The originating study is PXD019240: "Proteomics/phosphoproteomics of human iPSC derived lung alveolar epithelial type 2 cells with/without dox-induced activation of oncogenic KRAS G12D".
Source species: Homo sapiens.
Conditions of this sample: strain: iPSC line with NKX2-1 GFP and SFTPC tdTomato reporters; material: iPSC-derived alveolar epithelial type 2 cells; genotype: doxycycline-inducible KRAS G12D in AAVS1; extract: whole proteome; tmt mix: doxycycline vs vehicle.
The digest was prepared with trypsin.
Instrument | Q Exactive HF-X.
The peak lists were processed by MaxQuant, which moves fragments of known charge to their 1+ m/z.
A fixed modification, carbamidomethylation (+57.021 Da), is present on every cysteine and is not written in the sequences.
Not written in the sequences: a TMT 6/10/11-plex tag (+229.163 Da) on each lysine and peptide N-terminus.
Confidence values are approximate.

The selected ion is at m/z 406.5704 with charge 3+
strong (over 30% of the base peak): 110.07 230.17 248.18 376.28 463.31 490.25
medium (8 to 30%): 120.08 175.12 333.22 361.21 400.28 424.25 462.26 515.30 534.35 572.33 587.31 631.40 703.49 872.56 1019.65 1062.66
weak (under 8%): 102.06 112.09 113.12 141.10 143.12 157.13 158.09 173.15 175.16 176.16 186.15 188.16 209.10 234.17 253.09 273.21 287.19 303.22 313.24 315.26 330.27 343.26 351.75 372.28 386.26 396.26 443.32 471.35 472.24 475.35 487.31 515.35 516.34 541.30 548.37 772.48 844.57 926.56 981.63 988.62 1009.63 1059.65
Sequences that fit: {"MEPPASK": "firm"}
Molecular formula: C48[13C]8H94N10[15N]2O15S; Error: +0.2 ppm; Intensity explained: 49%; Cleavages seen: 6 of 6; Protein match: Septin-9 (SEPTIN9, Q9UHD8); Measured neutral mass: 1216.689 Da; Stretches of unproven order: none
Peak labels: {"102.06": "imm E", "230.17": "cleaved tag", "333.22": "a1", "361.21": "b1", "376.28": "y1", "462.26": "a2", "463.31": "y2", "472.24": "b2-18", "490.25": "b2", "516.34": "y3-18", "534.35": "y3", "587.31": "b3", "631.40": "y4"}